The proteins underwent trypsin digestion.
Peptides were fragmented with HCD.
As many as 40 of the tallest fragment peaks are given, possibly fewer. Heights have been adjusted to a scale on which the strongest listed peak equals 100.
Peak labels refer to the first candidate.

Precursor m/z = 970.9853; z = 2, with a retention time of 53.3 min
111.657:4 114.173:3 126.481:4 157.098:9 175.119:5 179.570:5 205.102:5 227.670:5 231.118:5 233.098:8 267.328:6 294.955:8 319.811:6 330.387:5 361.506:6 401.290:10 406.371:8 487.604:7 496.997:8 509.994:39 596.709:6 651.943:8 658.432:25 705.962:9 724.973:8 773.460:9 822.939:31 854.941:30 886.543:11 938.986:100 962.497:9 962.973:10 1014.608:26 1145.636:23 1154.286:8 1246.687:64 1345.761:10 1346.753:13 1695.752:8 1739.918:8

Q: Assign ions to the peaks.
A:
m/z 938.99: parent-CH4SO^2
m/z 1246.69: y10
m/z 822.94: y14-CH4SO^2
m/z 854.94: y14^2
m/z 1014.61: y8
m/z 658.43: y5
m/z 1145.64: y9
m/z 1346.75: y11 iso1
m/z 886.54: y7
m/z 401.29: y3
m/z 1345.76: y11
m/z 773.46: y6
m/z 233.10: b2
m/z 175.12: y1
m/z 205.10: a2

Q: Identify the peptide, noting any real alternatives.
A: TMSEM(ox)VTMQLDKELLR - very strong, 99%

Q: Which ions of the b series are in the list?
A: b2.

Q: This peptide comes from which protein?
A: Protein tyrosine phosphatase domain-containing protein 1 (PTPDC1, A2A3K4), residues 323 to 338.

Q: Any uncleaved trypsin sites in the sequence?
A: 1 left uncut: after K12.

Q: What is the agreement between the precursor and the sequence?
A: Computed m/z 970.9781, giving +7.4 ppm error.